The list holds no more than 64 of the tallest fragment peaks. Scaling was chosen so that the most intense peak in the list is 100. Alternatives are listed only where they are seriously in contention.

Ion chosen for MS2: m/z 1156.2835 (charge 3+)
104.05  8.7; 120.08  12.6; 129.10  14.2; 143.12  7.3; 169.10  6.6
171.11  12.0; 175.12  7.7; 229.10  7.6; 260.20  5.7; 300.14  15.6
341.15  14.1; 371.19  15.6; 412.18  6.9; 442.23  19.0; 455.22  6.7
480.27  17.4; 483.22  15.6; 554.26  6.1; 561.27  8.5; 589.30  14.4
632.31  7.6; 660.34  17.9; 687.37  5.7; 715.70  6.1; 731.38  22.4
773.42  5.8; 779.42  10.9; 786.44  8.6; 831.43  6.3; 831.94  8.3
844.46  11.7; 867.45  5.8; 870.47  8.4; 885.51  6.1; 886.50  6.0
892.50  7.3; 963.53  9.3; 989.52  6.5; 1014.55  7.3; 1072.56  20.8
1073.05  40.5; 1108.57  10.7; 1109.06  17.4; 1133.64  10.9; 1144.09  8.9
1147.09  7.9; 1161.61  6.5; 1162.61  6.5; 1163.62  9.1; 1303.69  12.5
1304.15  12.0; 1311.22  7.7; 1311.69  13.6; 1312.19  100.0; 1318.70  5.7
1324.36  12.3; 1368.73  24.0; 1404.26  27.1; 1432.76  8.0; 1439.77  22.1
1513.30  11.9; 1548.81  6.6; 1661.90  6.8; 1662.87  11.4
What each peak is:
175.12,y1 +R
480.27,y4 +PAH
779.42,y7 +GLE
892.50,y8 +L
963.53,y9 +A
1133.64,y11 +GL
1318.70,y13 +NA
1432.76,y14 +N
773.42,y15^2 +I
1163.62,y22^2
1312.19,y25^2 +PEA
1368.73,y26^2 +L
1404.26,y27^2 +A
1439.77,y28^2 +A
1513.30,y29^2 +F
1548.81,y30^2 +A
171.11,b2 +AV
371.19,b4 +EA
442.23,b5 +A
589.30,b6 +F
660.34,b7 +A
731.38,b8 +A
844.46,b9 +L
1303.69,y25-NH3^2
143.12,a2
169.10,internal-PA
120.08,immonium F
Putative IDs:
1. AVEAAFAALPEAFANVDVLINNAGLALGLEPAHR and a sodium ion in place of a proton (+21.982 Da), position not fixed by the fragments, strong, 90%
From protein: Oxidoreductase, short-chain dehydrogenase/reductase family (DVU_1784, Q72B54)
Protein positions: 63-96

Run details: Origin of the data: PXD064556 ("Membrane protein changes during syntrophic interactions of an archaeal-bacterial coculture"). The study covers Nitratidesulfovibrio vulgaris str. Hildenborough and Methanococcus maripaludis S2. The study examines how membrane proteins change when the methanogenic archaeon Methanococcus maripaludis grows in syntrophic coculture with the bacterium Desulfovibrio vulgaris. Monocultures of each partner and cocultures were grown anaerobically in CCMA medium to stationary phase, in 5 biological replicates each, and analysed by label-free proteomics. enzyme=trypsin. Measured on Orbitrap Exploris 480 (HCD).